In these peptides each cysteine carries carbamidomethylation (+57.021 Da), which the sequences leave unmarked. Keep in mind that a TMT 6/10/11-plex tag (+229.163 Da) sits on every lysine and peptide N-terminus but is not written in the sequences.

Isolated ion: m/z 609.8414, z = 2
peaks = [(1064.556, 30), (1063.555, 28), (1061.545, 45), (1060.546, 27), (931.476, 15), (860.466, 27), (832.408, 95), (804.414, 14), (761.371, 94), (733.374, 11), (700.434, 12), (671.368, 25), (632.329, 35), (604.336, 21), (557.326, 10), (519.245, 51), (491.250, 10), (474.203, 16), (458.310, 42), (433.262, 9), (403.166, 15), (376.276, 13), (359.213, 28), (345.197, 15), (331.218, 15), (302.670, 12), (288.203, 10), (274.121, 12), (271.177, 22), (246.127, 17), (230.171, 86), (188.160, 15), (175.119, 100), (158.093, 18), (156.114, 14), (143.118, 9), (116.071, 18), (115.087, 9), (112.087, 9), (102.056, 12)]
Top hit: ECIEAVIR
Confidence: almost certain, 99%
Next best: none in contention
Mods: only the fixed ones
Share of listed intensity explained: 74%
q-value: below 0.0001
Source protein: Alanine aminotransferase 1 (Gpt, Q8QZR5)
Location: 253-260
Order not fixed by the main ion series: none
Annotated peaks: {"y1": 175.119, "b5": 832.408, "b4": 761.371, "tag ion": 230.171, "b2": 519.245, "y4": 458.310, "b3": 632.329, "b1": 359.213, "y7": 860.466, "y2-NH3": 271.177, "a3": 604.336, "y1-NH3": 158.093, "internal CI-CO": 246.127, "internal CIEA": 474.203, "a1": 331.218, "internal CIE": 403.166, "b6": 931.476, "a5": 804.414, "internal CI": 274.121, "Imm-E": 102.056, "y6": 700.434, "a4": 733.374, "y2": 288.203, "a2": 491.250, "Imm-R-NH3": 112.087}

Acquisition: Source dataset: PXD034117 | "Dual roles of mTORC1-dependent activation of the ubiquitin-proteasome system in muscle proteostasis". The analysed material came from Mus musculus. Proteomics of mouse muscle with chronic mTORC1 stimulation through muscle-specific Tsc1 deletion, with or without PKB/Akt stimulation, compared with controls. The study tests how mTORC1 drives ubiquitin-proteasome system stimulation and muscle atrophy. Conditions of this sample: material: skeletal muscle. The protease used was trypsin. Instrument used: Q Exactive HF.